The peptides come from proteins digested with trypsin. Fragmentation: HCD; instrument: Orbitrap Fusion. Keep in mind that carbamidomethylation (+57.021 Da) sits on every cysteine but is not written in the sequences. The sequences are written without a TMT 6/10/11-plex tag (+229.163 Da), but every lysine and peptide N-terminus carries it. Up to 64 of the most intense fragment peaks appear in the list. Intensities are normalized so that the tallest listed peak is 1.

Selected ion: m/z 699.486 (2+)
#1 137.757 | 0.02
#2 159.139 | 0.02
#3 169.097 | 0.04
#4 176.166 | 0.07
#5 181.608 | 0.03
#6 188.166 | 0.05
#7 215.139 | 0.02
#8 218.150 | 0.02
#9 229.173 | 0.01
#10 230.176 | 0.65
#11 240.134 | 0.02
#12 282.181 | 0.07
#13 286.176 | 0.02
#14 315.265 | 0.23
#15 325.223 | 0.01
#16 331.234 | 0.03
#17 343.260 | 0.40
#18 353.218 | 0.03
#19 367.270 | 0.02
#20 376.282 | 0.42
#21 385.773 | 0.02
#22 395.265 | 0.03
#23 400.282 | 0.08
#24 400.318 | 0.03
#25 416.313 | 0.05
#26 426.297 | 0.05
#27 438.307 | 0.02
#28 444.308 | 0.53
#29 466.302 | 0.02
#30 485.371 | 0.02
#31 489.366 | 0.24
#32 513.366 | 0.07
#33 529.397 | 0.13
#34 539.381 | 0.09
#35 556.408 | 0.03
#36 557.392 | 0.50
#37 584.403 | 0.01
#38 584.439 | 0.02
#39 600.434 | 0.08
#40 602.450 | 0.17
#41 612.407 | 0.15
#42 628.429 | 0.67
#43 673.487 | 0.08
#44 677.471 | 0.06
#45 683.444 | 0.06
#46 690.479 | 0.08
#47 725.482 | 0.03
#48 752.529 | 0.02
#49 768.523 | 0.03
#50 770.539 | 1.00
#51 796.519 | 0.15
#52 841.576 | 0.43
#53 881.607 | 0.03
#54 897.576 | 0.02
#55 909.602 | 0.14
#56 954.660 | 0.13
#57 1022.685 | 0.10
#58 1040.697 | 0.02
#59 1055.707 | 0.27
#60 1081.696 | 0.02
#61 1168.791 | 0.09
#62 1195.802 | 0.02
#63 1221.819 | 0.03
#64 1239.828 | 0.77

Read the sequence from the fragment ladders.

Neutral precursor mass: 1396.957 Da, from m/z 699.486 at charge 2+.

y fragments, read from the C-terminus, starting with one water and one proton (19.018):
y1 376.282: +357.264 = K(+229.16)
y2 489.366: +113.084 = L/I
y3 602.450: +113.084 = L/I
y4 673.487: +71.037 = A
y5 770.539: +97.052 = P
y6 841.576: +71.037 = A
y7 954.660: +113.084 = L/I
y8 1055.707: +101.047 = T
The whole peptide (MH+) lies 342.26 above the last y ion, matching L/I with the terminal +229.16

The b ions, taken from the N-terminus, build up from a proton (1.007):
b1 343.260: +342.253 = L/I with the terminal +229.16
b2 444.308: +101.048 = T
b3 557.392: +113.084 = L/I
b4 628.429: +71.037 = A
b5 725.482: +97.053 = P
b6 796.519: +71.037 = A
b7 909.602: +113.083 = L/I
b8 1022.685: +113.083 = L/I
(MH+ - H2O) less the final b ion: 357.27 = K(+229.16)

The matched peptide reads LTIAPALLK and has a calculated mass of 1396.942 Da. The mass differences alone cannot distinguish L from I.

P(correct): 0.99
Explained peaks: 169.097 (internal-AP) | 215.139 (internal-TI) | 240.134 (internal-APA) | 282.181 (internal-IAP) | 286.176 (internal-TIA) | 315.265 (a(1)) | 343.260 (b(1)) | 376.282 (y(1)) | 385.773 (y(5) 2+) | 416.313 (a(2)) | 426.297 (b(2)-H2O) | 444.308 (b(2)) | 489.366 (y(2)) | 529.397 (a(3)) | 539.381 (b(3)-H2O) | 557.392 (b(3)) | 584.439 (y(3)-H2O) | 600.434 (a(4)) | 602.450 (y(3)) | 628.429 (b(4)) | 673.487 (y(4)) | 690.479 (precursor-H2O 2+) | 725.482 (b(5)) | 768.523 (a(6)) | 770.539 (y(5)) | 796.519 (b(6)) | 841.576 (y(6)) | 881.607 (a(7)) | 909.602 (b(7)) | 954.660 (y(7)) | 1022.685 (b(8)) | 1055.707 (y(8))